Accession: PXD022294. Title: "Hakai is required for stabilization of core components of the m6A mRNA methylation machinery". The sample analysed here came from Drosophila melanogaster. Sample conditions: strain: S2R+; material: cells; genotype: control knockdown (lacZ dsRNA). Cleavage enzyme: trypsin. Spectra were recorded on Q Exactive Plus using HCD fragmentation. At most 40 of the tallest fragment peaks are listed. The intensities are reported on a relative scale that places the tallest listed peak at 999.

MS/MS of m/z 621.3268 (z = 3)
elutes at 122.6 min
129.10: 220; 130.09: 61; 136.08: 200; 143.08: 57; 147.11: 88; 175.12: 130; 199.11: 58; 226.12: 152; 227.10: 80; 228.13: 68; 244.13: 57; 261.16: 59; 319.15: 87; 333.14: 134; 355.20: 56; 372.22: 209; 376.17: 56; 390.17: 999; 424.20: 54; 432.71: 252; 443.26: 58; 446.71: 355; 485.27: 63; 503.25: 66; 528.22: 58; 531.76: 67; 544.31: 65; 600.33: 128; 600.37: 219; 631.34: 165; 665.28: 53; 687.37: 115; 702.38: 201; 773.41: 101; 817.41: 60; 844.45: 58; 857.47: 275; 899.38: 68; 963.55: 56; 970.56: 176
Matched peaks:
y1 +K	147.11
y2 +N	261.16
y5 +PEL	600.33
y6 +S	687.37
y8 +GI	857.47
y9 +L	970.56
b4	528.22
b5 +H	665.28
b5²⁺	333.14
b6²⁺ +N	390.17
b7²⁺ +I	446.71
b8²⁺ +L	503.25
b9²⁺ +G	531.76
y1-H2O	129.10
y1-NH3	130.09
y2-NH3	244.13
y4-H2O	485.27
internal PE-CO	199.11
internal PE	227.10
internal NI	228.13
internal GISP	355.20
Putative peptide: HFQDHNILGISPELNK, strong
Mods: none
Calculated mass: 1860.9482 Da
Share of listed intensity explained: 59%
Bonds covered: 10 of 15
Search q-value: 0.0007
Organism: Drosophila melanogaster
Observed mass: 1860.959 Da
Order not shown by the fragments: H1-D4, P12-L14
Likely also present: AATQLFISGEAAASTAPQK, charge 3, m/z 621.33; its peaks: b2 143.08, y3 372.22, y4 443.26, y5 544.31, y6 631.34, y7 702.38, y8 773.41, y9 844.45